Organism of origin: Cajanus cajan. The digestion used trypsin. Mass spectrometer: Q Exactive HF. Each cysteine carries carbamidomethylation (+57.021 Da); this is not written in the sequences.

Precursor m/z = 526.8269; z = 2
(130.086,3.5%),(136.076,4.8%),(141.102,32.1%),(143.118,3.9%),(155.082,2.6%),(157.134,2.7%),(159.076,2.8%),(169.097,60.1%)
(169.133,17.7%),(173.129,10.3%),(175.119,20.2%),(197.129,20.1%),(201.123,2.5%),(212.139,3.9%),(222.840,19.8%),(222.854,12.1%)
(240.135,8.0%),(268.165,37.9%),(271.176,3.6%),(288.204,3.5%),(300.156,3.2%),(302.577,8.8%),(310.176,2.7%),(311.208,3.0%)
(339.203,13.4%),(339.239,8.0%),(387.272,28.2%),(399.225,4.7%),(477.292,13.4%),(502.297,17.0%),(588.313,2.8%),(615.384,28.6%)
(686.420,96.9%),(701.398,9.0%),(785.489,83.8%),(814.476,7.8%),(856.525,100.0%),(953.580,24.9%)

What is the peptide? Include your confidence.
VPAVAIDVLR
Assignment confidence: 0.99

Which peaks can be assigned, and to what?
175.119 -> y1, 288.204 -> y2, 387.272 -> y3, 502.297 -> y4, 615.384 -> y5, 686.420 -> y6, 785.489 -> y7, 856.525 -> y8, 953.580 -> y9, 477.292 -> y9++, 197.129 -> b2, 268.165 -> b3, 271.176 -> y2-NH3, 169.133 -> a2, 141.102 -> int PA-CO, 169.097 -> int PA, 300.156 -> int AID, 339.203 -> int PAVA, 399.225 -> int VAID

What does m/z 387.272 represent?
Peak m/z 387.272 -> y3: the last 3 residues (VLR), charge 1+.

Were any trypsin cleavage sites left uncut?
None were missed.

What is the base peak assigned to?
The peak at m/z 856.525 is the ion y8, which here means the last 8 residues (AVAIDVLR), charge 1+.